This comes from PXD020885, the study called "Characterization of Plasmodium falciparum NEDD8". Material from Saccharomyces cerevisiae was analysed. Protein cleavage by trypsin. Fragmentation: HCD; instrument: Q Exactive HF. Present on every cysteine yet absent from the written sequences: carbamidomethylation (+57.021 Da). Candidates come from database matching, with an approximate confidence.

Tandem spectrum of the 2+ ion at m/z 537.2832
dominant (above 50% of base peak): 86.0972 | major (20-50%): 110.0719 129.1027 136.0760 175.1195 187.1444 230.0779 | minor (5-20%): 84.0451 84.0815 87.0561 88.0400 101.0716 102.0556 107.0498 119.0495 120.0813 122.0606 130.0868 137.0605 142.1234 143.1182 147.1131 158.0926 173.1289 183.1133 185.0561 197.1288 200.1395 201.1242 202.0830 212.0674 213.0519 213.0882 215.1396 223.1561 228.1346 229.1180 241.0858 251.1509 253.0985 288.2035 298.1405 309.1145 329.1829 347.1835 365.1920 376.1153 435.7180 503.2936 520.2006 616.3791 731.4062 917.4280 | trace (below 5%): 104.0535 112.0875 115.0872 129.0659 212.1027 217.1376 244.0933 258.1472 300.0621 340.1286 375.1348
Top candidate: DNLDINTLR
Confidence in the match: secure
Other contenders: none in contention
Elemental formula: C44H76N14O17
Theoretical neutral mass: 1072.5513 Da
Mass error: +0.5 ppm
Backbone bonds with an ion: 6 of 8
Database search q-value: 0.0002
Protein match: Nucleoporin NUP133 (NUP133, P36161)
Measured neutral mass: 1072.552 Da
Order not shown by the fragments: D1-N2, N6-T7
Annotation:
| m/z | ion |
|---|---|
| 86.10 | imm(L/I) |
| 87.06 | imm(N) |
| 88.04 | a1 |
| 112.09 | imm(R-NH3) |
| 158.09 | y1-NH3 |
| 175.12 | y1 |
| 202.08 | a2 |
| 212.07 | b2-H2O |
| 213.05 | b2-NH3 |
| 230.08 | b2 |
| 288.20 | y2 |
| 329.18 | internal INT |
| 503.29 | y4 |
| 616.38 | y5 |
| 731.41 | y6 |